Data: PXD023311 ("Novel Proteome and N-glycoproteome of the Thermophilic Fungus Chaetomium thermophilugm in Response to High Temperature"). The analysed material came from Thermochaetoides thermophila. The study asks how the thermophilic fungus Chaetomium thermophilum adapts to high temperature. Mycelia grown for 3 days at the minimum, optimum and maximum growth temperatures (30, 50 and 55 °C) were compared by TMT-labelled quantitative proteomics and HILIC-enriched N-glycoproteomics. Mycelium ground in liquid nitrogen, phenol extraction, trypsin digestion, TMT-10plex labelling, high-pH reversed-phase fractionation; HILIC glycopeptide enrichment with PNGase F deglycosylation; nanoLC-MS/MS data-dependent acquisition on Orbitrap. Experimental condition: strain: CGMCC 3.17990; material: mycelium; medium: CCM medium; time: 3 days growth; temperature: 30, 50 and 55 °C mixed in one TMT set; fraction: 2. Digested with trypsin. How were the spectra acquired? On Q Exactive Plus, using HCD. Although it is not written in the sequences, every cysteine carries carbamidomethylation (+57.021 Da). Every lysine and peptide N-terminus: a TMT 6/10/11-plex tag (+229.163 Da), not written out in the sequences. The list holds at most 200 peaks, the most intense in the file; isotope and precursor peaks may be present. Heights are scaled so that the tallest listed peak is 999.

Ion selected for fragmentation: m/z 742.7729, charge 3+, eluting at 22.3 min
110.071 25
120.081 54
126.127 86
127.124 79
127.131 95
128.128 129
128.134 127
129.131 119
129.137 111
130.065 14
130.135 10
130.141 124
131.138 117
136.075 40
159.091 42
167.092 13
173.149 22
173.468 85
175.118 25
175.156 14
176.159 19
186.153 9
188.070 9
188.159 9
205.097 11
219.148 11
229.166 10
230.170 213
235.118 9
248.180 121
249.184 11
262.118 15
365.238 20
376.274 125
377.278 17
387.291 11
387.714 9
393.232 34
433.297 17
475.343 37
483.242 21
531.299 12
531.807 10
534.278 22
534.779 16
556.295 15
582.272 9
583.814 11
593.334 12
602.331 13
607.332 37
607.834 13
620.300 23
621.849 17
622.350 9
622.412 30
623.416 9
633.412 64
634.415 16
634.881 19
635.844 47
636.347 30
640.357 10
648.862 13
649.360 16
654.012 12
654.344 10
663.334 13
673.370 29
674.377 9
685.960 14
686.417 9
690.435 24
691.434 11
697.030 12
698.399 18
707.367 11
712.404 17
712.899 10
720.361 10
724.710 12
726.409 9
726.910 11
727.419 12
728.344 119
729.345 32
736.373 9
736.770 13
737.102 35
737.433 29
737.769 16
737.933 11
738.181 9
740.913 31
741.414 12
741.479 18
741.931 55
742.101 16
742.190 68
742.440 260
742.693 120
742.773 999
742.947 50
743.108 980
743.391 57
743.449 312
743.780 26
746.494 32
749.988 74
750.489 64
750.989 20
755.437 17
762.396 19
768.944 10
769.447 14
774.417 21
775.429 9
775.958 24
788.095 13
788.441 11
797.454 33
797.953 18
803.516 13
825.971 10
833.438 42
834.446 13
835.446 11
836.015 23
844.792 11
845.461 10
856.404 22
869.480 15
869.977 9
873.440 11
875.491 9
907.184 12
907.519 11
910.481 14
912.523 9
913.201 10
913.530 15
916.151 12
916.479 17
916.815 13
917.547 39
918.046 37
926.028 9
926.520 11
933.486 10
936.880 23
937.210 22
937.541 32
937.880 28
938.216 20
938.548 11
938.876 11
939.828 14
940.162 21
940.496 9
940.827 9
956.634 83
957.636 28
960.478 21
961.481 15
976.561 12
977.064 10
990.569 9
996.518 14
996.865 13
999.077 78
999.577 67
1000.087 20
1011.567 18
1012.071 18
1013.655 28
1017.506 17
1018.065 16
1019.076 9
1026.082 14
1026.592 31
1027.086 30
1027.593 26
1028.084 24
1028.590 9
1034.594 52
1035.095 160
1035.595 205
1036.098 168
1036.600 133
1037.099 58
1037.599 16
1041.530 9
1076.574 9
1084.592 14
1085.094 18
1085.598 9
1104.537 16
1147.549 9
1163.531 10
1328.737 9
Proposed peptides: no confident match